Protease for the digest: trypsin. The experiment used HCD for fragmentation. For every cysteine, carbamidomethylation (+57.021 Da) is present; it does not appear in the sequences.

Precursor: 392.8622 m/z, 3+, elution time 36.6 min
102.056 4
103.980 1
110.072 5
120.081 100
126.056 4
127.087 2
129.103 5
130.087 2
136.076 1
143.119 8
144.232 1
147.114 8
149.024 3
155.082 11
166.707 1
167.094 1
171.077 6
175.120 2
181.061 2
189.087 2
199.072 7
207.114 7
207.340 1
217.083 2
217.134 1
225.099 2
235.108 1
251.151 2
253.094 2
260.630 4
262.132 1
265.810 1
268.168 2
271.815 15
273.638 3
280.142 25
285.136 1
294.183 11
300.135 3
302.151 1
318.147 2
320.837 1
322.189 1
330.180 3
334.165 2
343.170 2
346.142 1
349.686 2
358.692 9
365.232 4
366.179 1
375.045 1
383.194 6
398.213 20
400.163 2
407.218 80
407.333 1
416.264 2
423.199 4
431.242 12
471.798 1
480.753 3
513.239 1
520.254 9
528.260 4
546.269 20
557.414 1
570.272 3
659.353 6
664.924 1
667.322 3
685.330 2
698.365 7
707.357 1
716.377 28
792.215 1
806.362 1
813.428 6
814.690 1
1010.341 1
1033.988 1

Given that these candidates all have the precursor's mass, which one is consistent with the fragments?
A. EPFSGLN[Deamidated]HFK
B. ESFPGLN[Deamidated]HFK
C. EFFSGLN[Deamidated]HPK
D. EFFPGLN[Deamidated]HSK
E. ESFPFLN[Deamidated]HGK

Option: B; peptide: ESFPGLN[Deamidated]HFK. The b and y ion matches total 9 for A, 13 for B, 1 for C, 2 for D and 7 for E.

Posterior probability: 99%
Fragment assignments:
102.056	a1
110.072	immonium H
120.081	immonium F
127.087	int. PG-CO
129.103	y1-H2O
130.087	y1-NH3
147.114	y1
155.082	int. PG
189.087	a2
199.072	b2-H2O
207.114	int. SF-CO
217.083	b2
225.099	int. N[Deamidated]H-CO
235.108	int. SF
253.094	int. N[Deamidated]H
268.168	int. PGL
271.815	y7^3
273.638	y4^2
285.136	int. HF
294.183	y2
302.151	int. FPG
320.837	y8^3
330.180	y5^2
346.142	b3-H2O
358.692	y6^2
366.179	int. LN[Deamidated]H
383.194	int. PGLN[Deamidated]
400.163	int. N[Deamidated]HF
407.218	y7^2
423.199	int. GLN[Deamidated]H
431.242	y3
480.753	y8^2
520.254	int. PGLN[Deamidated]H
528.260	y4-H2O
546.269	y4
659.353	y5
667.322	int. PGLN[Deamidated]HF
716.377	y6
813.428	y7